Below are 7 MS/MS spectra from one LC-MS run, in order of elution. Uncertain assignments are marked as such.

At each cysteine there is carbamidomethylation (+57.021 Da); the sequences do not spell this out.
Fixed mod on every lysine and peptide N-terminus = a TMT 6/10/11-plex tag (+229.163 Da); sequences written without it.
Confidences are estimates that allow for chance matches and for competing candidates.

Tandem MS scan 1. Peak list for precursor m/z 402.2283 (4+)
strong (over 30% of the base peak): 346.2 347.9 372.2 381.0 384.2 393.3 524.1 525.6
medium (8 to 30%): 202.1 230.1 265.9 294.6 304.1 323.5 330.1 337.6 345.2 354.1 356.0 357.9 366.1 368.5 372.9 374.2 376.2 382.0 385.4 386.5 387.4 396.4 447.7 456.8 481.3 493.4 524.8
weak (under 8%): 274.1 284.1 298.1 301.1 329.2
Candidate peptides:
1. LGGVSSTEELDIR with an M+1 precursor (confidence 40%)
Peak assignments: a2 at 372.2, y9²⁺ at 525.6

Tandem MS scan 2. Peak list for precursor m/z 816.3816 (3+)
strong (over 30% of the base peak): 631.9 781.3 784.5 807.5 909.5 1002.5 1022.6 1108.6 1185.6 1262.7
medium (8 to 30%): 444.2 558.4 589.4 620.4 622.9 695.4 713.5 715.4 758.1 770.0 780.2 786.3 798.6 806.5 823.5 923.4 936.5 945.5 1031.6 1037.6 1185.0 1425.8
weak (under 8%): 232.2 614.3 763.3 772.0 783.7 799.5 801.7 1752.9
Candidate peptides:
1. DMGSCEIYPQTIQHNPN[+0.9840]GR (confidence 99%)
Chemical formula: C99[13C]4H160N29[15N]O35S2
From protein: Coatomer subunit beta' (COPB2, P35606)
Peak assignments: b8 at 1185.6, b17²⁺ at 1108.6, y11 at 1262.7, y11²⁺ at 631.9, b7 at 1022.6, b6 at 909.5, b15²⁺ at 1002.5, y12²⁺ at 713.5, y6 at 695.4, y5 at 558.4, y9 at 1037.6, y4 at 444.2, y8 at 936.5, y7 at 823.5, b14²⁺ at 945.5, b4 at 620.4, y13²⁺ at 770.0, y11-H2O²⁺ at 622.9, y7-NH3 at 806.5, y12 at 1425.8, b13 at 1752.9, y2 at 232.2

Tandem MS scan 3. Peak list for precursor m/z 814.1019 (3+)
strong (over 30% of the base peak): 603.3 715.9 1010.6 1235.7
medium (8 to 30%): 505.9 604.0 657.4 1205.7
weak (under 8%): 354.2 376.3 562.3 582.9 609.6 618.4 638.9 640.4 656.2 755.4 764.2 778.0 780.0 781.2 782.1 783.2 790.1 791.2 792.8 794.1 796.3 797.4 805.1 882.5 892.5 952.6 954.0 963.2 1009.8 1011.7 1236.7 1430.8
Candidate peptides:
1. IGQQ[+0.9840]PQQPGAPPQQDYTK (confidence 50%)
2. IGQ[+0.9840]QPQQPGAPPQQDYTK (confidence 45%)
From protein: Far upstream element-binding protein 2 (KHSRP, Q92945)
Peak assignments (top candidate): y8²⁺ at 603.3, b7 at 1010.6, b10 at 1235.7, y8 at 1205.7, b4 at 657.4, b7²⁺ at 505.9, b10+i at 1236.7, y11 at 1430.8, b6 at 882.5, b10²⁺ at 618.4, b9²⁺ at 582.9, y9²⁺ at 638.9, y4 at 755.4, y1 at 376.3, b10-H2O²⁺ at 609.6

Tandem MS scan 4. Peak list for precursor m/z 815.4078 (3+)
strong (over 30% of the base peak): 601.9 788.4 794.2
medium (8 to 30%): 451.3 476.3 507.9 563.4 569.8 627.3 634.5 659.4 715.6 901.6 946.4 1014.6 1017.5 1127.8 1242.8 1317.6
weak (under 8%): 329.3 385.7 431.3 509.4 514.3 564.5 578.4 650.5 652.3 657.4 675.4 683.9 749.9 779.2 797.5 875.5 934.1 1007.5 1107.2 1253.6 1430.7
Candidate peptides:
1. CSPTLLLLN[+0.9840]GQAACHM[+15.9949]AQGR (confidence 99%)
Chemical formula: C98[13C]4H171N30[15N]O32S3
From protein: Coatomer subunit epsilon (COPE, O14579)
Peak assignments: b5 at 788.4, y11²⁺ at 601.9, b9 at 1242.8, b6 at 901.6, y12 at 1317.6, y12²⁺ at 659.4, b8 at 1127.8, b7 at 1014.6, b6²⁺ at 451.3, y13²⁺ or y6 at 715.6, y8 at 946.4, y9 at 1017.5, b7²⁺ at 507.9, y7 at 875.5, b12²⁺ at 749.9, y4 at 431.3, b15²⁺ at 934.1, b16²⁺ at 1007.5, y5 at 578.4, b4-H2O at 657.4, b18²⁺ at 1107.2, y13 at 1430.7, y9²⁺ at 509.4, b4 at 675.4

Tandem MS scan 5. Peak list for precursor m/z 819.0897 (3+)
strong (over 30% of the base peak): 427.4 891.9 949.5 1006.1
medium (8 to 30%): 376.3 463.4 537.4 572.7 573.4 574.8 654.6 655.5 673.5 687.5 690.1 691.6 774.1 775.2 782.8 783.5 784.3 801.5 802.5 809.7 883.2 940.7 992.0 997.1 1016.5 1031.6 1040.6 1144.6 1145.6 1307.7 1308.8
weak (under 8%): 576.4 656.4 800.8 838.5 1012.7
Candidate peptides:
1. QTIDNSQGAYQEAFD[-18.0106]ISK (confidence 45%)
2. QTIDNSQGAYQE[-18.0106]AFDISK (confidence 35%)
Peak assignments (top candidate): b14²⁺ at 891.9, b9 at 1144.6, b10 at 1307.7, b5 at 801.5, b12-H2O²⁺ at 774.1, b10+i at 1308.8, b17²⁺ or y17-H2O²⁺ at 1040.6, b15²⁺ at 940.7, b16²⁺ at 997.1, y2 at 463.4, b8²⁺ at 537.4, y4 at 673.5, b7 at 1016.5, y4-H2O at 655.5, y1 at 376.3, b9+i at 1145.6, b4 at 687.5, b10²⁺ at 654.6, b17-H2O²⁺ at 1031.6, b14-H2O²⁺ at 883.2, y3 at 576.4

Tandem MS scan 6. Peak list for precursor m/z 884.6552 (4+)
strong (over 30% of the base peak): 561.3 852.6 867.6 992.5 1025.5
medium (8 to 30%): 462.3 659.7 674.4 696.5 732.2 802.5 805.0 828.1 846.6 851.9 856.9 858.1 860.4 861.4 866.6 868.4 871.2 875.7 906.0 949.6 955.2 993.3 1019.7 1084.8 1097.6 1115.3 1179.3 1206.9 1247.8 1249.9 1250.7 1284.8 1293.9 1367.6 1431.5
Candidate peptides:
1. YSSQFGGGSQYAYFHEEDESSFQLVDTAR with an M+1 precursor (confidence 85%)
Chemical formula: C154[13C]4H221N38[15N]O54
From protein: Eukaryotic translation initiation factor 3 subunit D (EIF3D, O15371)
Peak assignments: y5 at 561.3, b19²⁺ at 1206.9, b11²⁺ at 696.5, y6 at 674.4, b17²⁺ at 1084.8, b21²⁺ at 1293.9, y4 at 462.3, y7 at 802.5, y8 at 949.6, b23²⁺ at 1431.5

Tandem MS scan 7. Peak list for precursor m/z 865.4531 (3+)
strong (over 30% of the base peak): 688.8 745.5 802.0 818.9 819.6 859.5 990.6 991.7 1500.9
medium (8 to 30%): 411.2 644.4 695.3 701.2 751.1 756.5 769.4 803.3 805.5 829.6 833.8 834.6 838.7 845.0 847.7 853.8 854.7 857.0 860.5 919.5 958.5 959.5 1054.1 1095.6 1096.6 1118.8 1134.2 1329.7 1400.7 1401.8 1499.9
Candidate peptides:
1. VEGQLYAPLEAVHVPCLCPGR (confidence 90%)
Chemical formula: C112[13C]4H185N30[15N]O32S2
From protein: AP-5 complex subunit beta-1 (AP5B1, Q2VPB7)
Peak assignments: y7 at 859.5, b7 at 990.6, b7+i at 991.7, b13²⁺ at 818.9, y7+i at 860.5, b12 at 1499.9, y9 at 1095.6, y8 at 958.5, y15²⁺ at 838.7, y14²⁺ at 803.3, b11²⁺ at 701.2, b6 at 919.5, b5 at 756.5, b11 at 1400.7, y15-H2O²⁺ at 829.6, b10 at 1329.7

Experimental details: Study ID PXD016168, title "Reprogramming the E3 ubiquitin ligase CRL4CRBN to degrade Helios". Source organism: Homo sapiens. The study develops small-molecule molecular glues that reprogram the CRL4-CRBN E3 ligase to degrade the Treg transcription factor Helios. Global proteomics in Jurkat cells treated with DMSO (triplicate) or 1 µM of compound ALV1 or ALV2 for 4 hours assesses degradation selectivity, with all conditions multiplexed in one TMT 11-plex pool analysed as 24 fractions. Sample conditions: run type: fraction series; strain: Jurkat; material: cells; health: T-cell acute lymphoblastic leukemia cell line; time: 4 hours; tmt channels: vehicle (DMSO) x3, ALV1 1 µM, ALV2 1 µM; fraction: 19. Protein digestion was performed with trypsin. Spectra from Orbitrap Fusion Lumos, fragmentation method CID. Fragment masses are of low resolution, good to about 0.5 m/z.